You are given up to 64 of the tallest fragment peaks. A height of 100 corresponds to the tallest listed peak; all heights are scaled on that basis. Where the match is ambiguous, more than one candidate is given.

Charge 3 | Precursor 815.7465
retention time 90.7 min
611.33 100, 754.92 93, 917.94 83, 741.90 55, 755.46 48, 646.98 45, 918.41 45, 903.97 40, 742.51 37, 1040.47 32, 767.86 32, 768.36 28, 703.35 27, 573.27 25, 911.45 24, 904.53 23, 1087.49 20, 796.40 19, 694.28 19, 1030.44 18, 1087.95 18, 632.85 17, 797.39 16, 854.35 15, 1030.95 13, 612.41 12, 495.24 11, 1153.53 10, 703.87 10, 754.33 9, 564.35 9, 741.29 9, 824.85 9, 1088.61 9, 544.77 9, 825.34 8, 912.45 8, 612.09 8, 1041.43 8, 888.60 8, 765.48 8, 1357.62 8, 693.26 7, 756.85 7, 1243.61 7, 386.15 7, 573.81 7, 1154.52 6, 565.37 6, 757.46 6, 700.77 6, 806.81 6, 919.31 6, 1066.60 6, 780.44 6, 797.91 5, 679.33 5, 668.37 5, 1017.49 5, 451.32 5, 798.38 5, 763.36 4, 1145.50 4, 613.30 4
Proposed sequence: [TMTpro]-HLDDFGVGFIEGGWPGANPR [0.99]
Mods: a TMTpro tag on the N-terminus | Chemical formula: C106[13C]7H162N28[15N]2O31 | Calculated monoisotopic mass: 2444.2198 Da | Mass error: -0.9 ppm | Intensity explained: 49% | Bonds covered: 12 of 19 | Order not shown by the fragments: H1-D3, D4-G6, P15-A17, P19-R20
Annotation:
- y3, 386.15
- b6^2, 495.24
- b7^2, 544.77
- b8^2, 573.27
- y6, 611.33
- b9^2, 646.98
- y13^2, 679.33
- b10-H2O^2, 694.28
- b10^2, 703.35
- b11^2, 767.86
- y7-NH3, 780.44
- b12^2, 796.40
- y7, 797.39
- b13^2, 824.85
- y8, 854.35
- y17^2, 888.60
- y9, 911.45
- y9 iso1, 912.45
- b14^2, 917.94
- b17^2, 1030.44
- y10, 1040.47
- y10 iso1, 1041.43
- b18^2, 1087.49
- b8, 1145.50
- y11, 1153.53
- y11 iso1, 1154.52
- y13, 1357.62

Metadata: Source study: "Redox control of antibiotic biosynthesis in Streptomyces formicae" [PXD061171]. Organism(s): Streptomyces formicae. The sample: material: whole-cell biomass; medium: SFM agar; time: 5 days growth. For digestion, trypsin was used. Instrument: Orbitrap Eclipse; fragmentation: CID. Expect fragment mass errors of up to 0.5 m/z.